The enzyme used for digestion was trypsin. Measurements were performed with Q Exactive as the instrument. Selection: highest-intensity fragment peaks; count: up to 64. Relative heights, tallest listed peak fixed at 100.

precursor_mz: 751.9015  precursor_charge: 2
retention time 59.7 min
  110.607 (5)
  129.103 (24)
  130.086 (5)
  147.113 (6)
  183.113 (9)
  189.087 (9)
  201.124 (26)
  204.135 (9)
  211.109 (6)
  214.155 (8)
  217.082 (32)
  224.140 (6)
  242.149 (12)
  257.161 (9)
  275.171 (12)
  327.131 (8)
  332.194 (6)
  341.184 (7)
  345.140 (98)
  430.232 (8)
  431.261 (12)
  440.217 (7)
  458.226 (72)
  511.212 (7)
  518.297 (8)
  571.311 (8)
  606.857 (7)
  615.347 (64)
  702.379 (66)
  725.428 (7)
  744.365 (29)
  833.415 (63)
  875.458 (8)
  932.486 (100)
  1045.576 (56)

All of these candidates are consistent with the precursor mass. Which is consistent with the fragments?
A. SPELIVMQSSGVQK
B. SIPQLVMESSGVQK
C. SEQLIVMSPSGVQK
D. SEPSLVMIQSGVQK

Answer: C, SEQLIVMSPSGVQK. The b and y ion matches total 4 for A, 5 for B, 13 for C and 6 for D.

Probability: 99%
Interpreted peaks: 147.113: y(1); 275.171: y(2); 431.261: y(4); 518.297: y(5); 615.347: y(6); 702.379: y(7); 833.415: y(8); 932.486: y(9); 1045.576: y(10); 217.082: b(2); 345.140: b(3); 458.226: b(4); 571.311: b(5); 129.103: y(1)-H2O; 130.086: y(1)-NH3; 257.161: y(2)-H2O; 327.131: b(3)-H2O; 440.217: b(4)-H2O; 189.087: a(2); 430.232: a(4); 214.155: internal QL-CO; 242.149: internal QL; 341.184: internal PSGV